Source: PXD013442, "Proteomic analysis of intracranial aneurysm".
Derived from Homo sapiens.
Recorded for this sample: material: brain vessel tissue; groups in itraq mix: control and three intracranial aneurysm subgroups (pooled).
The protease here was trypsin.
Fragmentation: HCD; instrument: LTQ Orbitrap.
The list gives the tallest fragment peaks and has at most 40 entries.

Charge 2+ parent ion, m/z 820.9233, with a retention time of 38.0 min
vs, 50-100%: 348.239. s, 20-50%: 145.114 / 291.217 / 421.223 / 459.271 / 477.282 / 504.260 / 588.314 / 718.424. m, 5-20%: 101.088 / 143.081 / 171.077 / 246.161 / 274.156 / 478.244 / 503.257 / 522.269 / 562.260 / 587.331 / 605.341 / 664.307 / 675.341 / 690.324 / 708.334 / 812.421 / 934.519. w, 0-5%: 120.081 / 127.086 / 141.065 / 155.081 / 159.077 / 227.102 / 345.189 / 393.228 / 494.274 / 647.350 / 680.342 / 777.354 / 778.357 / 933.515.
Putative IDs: {"[iTRAQ4plex]-EFTE[Carbamidomethyl]SQLQEGK[iTRAQ4plex]": "90%"}
PTMs: an iTRAQ 4-plex tag on the N-terminus, carbamidomethylation on E4 and an iTRAQ 4-plex tag on K11; Molecular formula: C65[13C]6H113N17[15N]2O25; Theoretical neutral mass: 1639.8297 Da; Share of listed intensity explained: 77%; Precursor neutral mass: 1639.832 Da
Fragment matches: 348.24 (y2) | 477.28 (y3) | 504.26 (b3-H2O) | 291.22 (y1) | 459.27 (y3-H2O) | 588.31 (y4-NH3) | 421.22 (b2) | 718.42 (y5) | 274.16 (b1) | 246.16 (a1) | 708.33 (b4) | 605.34 (y4) | 812.42 (precursor-NH3++) | 690.32 (b4-H2O) | 587.33 (y4-H2O) | 675.34 (y10-H2O++) | 522.27 (b3) | 120.08 (Imm-F) | 680.34 (a4) | 393.23 (a2) | 777.35 (b5-H2O) | 494.27 (a3) | 933.52 (y7)